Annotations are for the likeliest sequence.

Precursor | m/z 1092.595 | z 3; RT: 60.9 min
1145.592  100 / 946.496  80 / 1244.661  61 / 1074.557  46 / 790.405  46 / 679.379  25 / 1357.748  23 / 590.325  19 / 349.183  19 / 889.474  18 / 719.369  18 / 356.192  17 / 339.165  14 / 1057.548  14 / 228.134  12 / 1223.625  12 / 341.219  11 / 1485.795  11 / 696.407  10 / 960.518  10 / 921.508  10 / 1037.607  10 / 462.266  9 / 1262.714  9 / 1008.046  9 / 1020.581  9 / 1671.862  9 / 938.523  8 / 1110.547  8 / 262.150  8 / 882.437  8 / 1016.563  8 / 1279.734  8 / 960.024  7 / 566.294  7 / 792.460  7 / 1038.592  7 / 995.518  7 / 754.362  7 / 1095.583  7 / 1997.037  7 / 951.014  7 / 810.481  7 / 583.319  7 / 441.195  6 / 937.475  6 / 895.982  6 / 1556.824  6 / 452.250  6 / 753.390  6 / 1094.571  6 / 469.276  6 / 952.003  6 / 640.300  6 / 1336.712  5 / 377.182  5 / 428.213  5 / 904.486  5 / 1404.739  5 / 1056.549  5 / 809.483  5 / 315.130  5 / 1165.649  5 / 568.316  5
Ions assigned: y2 +SR 262.15, y3 +S 349.18, y4 +L 462.27, y5 +Q 590.33, y6 +E 719.37, y7 +A 790.41, y8 +V 889.47, y9 +G 946.50, y10 +Q 1074.56, y11 +A 1145.59, y12 +V 1244.66, y13 +L 1357.75, y13++ 679.38, y14 +Q 1485.80, y15 +A 1556.82, y16 +D 1671.86, y19 +PEV 1997.04, b2 +QV 228.13, b3 +Q 356.19, b4 +L 469.28, b5 +N 583.32, b6 +I 696.41, b7 +L 809.48, b8 +E 938.52, b9 +V 1037.61, b11 +KN 1279.73, b16++ 895.98, b17++ +Q 960.02, b18++ +L 1016.56, b21++ +VAQ 1165.65, y10-H2O 1056.55, b3-NH3 339.17, b4-NH3 452.25, b5-NH3 566.29, b7-NH3 792.46, b8-NH3 921.51, b9-NH3 1020.58, b11-NH3 1262.71, b17-H2O++ 951.01, b18-NH3++ 1008.05, internal DAQ 315.13, internal VQL 341.22, internal DAQL 428.21, internal PEVD 441.20, b17++ isotope 960.52
Peptide candidates:
  QVQLNILEVKNPEVDAQLVAQGVAEQLSSR 0.99
Elemental formula: C141H239N41O48
Calculated mass: 3274.7521 Da
Matched intensity: 85%
Bond coverage: 24 of 29
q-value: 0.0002
Protein match: Small ribosomal subunit protein uS3 (rpsC, Q0RRR5)
Position in protein: 97-126

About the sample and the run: The analysed material came from Frankia alni. Sample conditions: strain: ACN14a. Digestion of the proteins employed trypsin. Analysis was carried out on Q Exactive HF.